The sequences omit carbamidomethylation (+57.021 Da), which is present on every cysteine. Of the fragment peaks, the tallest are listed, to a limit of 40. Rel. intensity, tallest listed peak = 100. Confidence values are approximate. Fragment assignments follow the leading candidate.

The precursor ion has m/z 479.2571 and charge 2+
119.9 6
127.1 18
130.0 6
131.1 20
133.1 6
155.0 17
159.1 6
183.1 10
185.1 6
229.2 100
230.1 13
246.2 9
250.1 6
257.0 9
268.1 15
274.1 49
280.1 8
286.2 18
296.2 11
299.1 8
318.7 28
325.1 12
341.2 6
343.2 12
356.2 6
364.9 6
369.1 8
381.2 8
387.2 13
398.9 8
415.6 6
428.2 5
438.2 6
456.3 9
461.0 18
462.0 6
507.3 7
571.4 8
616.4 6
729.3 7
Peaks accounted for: 229.2 [y2] | 246.2 [a2] | 268.1 [y3-18] | 274.1 [b2] | 286.2 [y3] | 369.1 [b3-18] | 387.2 [b3 or y4] | 456.3 [a4 or y5-18] | 571.4 [y6 or b5] | 729.3 [b7]
Best hit: LCIPSTGPL [0.99]
Modifications: only the fixed ones
Elemental formula: C42H72N10O13S
Mass error: -0.5 ppm
Intensity explained: 45%
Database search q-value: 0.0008
Protein match: Granulysin (GNLY, P22749)
Position in protein: 137-145
Protein's organism: Homo sapiens
Measured neutral mass: 956.500 Da

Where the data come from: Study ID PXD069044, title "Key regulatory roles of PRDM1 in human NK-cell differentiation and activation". The sample under study is from Homo sapiens. The study examines how the transcription factor PRDM1 controls human NK-cell differentiation and stimulation. Proteins near PRDM1 were labelled by APEX2 proximity biotinylation in NK cells expressing APEX2-tagged PRDM1. The cells were cultured with feeder cells for 7 or 28 days before the labelled proteins were identified. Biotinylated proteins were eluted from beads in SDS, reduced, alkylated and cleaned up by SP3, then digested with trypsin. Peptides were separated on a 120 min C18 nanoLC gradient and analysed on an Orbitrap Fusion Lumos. The sample: material: primary NK cells; treatment: feeder cell co-culture; time: 28 days. Enzymatic digestion was performed using trypsin. Acquired on Orbitrap Fusion Lumos with HCD. The fragment scans are low resolution (about ±0.5 m/z).